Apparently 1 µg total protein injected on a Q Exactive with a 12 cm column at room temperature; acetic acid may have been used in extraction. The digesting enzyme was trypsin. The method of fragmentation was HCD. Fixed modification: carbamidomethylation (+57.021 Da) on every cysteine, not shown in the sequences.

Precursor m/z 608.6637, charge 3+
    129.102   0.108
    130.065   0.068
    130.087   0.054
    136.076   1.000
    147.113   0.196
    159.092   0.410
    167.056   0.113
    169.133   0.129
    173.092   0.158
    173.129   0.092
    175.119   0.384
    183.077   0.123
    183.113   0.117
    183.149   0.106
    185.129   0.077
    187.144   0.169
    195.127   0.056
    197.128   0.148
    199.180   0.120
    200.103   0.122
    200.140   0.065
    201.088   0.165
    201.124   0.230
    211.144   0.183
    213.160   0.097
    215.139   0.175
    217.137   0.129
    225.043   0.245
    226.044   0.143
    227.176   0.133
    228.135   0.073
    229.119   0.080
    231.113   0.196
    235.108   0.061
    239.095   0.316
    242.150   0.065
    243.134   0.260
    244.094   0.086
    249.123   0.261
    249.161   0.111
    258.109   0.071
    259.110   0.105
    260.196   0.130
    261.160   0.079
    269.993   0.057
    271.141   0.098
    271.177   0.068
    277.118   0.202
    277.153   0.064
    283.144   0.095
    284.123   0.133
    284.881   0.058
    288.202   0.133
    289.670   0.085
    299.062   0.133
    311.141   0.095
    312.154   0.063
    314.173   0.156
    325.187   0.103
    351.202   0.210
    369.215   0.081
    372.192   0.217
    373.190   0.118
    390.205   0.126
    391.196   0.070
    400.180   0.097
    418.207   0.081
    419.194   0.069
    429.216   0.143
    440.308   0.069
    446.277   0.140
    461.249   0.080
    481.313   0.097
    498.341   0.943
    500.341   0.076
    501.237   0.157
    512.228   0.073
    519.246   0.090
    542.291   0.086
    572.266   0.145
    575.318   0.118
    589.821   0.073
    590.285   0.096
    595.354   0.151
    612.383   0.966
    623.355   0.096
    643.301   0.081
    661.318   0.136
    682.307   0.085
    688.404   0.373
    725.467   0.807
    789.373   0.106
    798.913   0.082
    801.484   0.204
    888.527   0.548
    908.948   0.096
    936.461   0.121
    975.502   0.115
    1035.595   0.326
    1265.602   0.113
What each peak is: y1 (175.119), y2 (288.202), y4 (498.341), y5 (612.383), y6 (725.467), y7 (888.527), y8 (1035.595), b2 (277.118), b3 (390.205), b4 (519.246), b5 (590.285), b6 (661.318), b7 (789.373), b8 (936.461), y2-NH3 (271.177), y4-NH3 (481.313), y5-NH3 (595.354), b2-H2O (259.110), b3-H2O (372.192), b4-H2O (501.237), b5-H2O (572.266), b6-H2O (643.301), a2 (249.123), internal-EA-CO (173.092), internal-EA-H2O (183.077), internal-PI-CO (183.149), internal-IL-CO (199.180), internal-AQ (200.103), internal-IN-CO (200.140), internal-EA (201.088), internal-PI (211.144), internal-IE-CO (215.139), internal-IL (227.176), internal-IN (228.135), internal-IE (243.134), internal-YI-CO (249.161), internal-FI (261.160), internal-AAQ (271.141), internal-YI (277.153), internal-FY-CO (283.144), internal-FY (311.141), internal-IEA (314.173), internal-INP (325.187), internal-YIN (391.196), internal-EAAQ (400.180), internal-AAQF (418.207), imm(Y) (136.076)
Peptide matches:
  EFIEAAQFYINPILR - very strong
Precursor error: +4.1 ppm
Intensity explained: 60%
Cleavages seen: 12 of 14
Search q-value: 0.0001
Neutral mass: 1822.969 Da
Order not fixed by the main ion series: E1-F2, P12-I13